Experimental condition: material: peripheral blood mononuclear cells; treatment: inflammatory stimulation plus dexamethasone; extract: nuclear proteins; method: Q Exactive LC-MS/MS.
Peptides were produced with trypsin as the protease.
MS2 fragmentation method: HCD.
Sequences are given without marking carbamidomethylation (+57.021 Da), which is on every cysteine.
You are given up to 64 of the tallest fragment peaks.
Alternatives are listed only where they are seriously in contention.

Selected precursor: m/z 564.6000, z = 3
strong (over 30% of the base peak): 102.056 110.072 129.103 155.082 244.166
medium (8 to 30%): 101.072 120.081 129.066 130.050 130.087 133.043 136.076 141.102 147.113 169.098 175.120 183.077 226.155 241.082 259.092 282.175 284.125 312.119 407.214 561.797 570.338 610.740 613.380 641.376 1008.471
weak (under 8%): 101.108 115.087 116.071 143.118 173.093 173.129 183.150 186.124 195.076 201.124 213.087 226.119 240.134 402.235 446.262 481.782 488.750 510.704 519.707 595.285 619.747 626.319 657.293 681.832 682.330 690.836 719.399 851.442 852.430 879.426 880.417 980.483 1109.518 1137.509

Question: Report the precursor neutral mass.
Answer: Neutral mass = 3 × (m/z − 1.00728) = 1690.778 Da.

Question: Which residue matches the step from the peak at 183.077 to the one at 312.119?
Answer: The step is 129.042; glutamate (E) has residue mass 129.043 and matches it.

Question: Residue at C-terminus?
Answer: Lysine (K).

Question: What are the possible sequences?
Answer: [Gln->pyro-Glu]-QAEEECAHRGSPLPK (confident)

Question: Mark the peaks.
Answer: 101.072 [imm Q], 101.108 [imm K], 102.056 [imm E], 110.072 [imm H], 129.103 [y1-H2O+], 130.087 [y1-NH3+], 133.043 [imm C(cam)], 147.113 [y1+], 155.082 [a2+], 183.077 [b2+], 226.155 [y2-H2O+], 244.166 [y2+], 284.125 [a3+], 312.119 [b3+], 446.262 [y8++], 481.782 [y9++], 561.797 [y10++], 610.740 [b11-H2O++], 619.747 [b11++], 626.319 [y11++], 681.832 [y12-H2O++], 682.330 [y12-NH3++], 690.836 [y12++]

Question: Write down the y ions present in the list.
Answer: y1, y2, y8, y9, y10, y11 and y12.

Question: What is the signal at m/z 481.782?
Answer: m/z 481.782 corresponds to y9++, i.e. the last 9 residues (AHRGSPLPK), charge 2+.

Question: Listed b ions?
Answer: b2, b3 and b11.